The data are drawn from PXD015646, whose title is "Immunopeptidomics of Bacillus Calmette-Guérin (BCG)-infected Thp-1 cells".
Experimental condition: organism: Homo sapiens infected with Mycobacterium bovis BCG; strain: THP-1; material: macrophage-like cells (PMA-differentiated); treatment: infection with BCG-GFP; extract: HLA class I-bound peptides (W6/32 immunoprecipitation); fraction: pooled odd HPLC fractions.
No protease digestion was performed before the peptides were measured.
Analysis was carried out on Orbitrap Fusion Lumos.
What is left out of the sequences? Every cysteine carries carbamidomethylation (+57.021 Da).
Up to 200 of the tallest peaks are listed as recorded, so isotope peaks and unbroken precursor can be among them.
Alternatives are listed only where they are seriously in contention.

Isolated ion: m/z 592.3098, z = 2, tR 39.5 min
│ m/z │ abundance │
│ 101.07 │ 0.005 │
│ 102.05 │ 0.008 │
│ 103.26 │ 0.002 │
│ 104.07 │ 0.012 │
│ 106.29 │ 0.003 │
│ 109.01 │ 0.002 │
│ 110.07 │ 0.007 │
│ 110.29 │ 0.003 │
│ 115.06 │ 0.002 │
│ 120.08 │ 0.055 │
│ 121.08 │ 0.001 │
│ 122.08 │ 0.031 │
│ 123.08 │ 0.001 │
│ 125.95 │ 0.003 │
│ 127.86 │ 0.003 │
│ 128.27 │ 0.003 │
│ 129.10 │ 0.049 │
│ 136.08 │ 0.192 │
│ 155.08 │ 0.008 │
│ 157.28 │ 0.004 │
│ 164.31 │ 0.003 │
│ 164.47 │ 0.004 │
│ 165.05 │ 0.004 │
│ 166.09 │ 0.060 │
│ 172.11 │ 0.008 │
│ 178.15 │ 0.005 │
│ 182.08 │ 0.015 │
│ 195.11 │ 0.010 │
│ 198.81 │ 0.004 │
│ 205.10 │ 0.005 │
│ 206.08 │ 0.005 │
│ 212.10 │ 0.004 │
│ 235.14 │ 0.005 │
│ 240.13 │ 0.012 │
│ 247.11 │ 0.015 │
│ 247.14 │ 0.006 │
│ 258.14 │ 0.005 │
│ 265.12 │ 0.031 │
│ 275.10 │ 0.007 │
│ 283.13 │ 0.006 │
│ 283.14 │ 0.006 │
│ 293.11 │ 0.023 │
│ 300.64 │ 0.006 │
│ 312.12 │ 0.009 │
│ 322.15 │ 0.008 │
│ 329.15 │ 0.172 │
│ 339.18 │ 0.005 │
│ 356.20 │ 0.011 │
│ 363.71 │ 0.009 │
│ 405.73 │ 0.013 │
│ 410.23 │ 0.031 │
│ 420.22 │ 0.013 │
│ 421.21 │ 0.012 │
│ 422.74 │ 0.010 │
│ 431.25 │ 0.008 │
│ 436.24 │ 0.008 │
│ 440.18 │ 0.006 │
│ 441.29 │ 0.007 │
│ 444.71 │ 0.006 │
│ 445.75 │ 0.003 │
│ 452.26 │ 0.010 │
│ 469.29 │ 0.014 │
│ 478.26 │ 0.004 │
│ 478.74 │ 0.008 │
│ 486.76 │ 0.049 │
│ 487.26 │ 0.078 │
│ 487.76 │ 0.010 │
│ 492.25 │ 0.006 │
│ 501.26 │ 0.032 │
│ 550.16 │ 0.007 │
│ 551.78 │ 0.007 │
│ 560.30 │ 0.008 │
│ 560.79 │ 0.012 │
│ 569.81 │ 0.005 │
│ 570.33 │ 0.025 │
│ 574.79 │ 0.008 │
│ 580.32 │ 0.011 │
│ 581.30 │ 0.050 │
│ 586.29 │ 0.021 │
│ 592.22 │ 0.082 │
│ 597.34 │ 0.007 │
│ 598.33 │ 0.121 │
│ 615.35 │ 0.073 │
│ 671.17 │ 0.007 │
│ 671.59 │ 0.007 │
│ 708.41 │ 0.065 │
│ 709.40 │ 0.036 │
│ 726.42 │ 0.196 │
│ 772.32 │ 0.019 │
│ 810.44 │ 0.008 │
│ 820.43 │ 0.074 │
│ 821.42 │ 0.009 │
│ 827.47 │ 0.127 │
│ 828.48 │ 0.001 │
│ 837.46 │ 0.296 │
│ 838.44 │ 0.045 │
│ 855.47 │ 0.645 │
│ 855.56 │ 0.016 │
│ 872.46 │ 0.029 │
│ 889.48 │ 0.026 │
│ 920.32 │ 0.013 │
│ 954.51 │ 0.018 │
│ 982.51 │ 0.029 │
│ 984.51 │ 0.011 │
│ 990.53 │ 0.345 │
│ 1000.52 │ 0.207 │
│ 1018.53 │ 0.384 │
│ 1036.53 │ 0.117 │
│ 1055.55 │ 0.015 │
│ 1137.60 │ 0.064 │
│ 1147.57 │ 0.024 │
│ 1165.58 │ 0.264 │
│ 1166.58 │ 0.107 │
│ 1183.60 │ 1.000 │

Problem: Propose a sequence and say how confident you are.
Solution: QARLEKEYF [99%]

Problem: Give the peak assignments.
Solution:
101.07  a1
102.05  imm(E)
120.08  imm(F)
121.08  imm(F) 13C
136.08  imm(Y)
166.09  y1
172.11  a2
240.13  internal-EK-H2O
258.14  internal-EK
265.12  internal-EY-CO
275.10  internal-EY-H2O
293.11  internal-EY
329.15  y2
339.18  b3-NH3
356.20  b3
363.71  b6++
421.21  internal-KEY
440.18  y3-H2O
441.29  a4
452.26  b4-NH3
469.29  b4
501.26  b8-NH3++
570.33  a5
580.32  b5-H2O
581.30  b5-NH3
586.29  y4
598.33  b5
708.41  b6-H2O
709.40  b6-NH3
726.42  b6
827.47  a7
828.48  a7 13C
837.46  b7-H2O
838.44  b7-NH3
855.47  b7
984.51  y7
990.53  a8
1000.52  b8-H2O
1018.53  b8
1055.55  y8
1183.60  precursor

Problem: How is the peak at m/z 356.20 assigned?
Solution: The annotation at m/z 356.20 is b3, which stands for the first 3 residues (QAR), charge 1+.

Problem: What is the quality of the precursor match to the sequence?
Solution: The computed m/z is 592.3089; the error is therefore +1.5 ppm.